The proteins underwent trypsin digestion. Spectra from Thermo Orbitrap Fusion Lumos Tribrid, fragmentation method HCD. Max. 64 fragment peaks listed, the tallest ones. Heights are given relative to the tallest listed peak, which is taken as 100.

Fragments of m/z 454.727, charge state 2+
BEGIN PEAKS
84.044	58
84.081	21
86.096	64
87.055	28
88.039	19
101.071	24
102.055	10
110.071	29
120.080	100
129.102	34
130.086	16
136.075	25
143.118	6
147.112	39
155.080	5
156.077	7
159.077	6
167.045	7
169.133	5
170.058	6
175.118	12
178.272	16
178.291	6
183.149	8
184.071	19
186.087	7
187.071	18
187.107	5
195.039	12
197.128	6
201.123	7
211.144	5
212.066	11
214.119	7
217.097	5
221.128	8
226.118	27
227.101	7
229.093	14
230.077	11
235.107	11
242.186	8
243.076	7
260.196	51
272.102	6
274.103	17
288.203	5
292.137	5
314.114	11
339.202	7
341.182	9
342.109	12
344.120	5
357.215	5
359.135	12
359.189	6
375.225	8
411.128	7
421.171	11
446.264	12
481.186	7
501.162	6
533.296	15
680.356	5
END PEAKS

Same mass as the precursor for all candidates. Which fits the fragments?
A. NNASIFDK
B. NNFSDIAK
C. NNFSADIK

Result: C, NNFSADIK.

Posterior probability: 0.99
Assigned peaks:
84.081  imm K-NH3
86.096  imm L/I
87.055  a1+
88.039  imm D
120.080  imm F
129.102  y1-H2O+
130.086  y1-NH3+
147.112  y1+
212.066  b2-NH3+
229.093  b2+
242.186  y2-H2O+
260.196  y2+
274.103  int SAD
357.215  y3-H2O+
359.135  b3-NH3+
375.225  y3+
421.171  int FSAD
446.264  y4+
533.296  y5+
680.356  y6+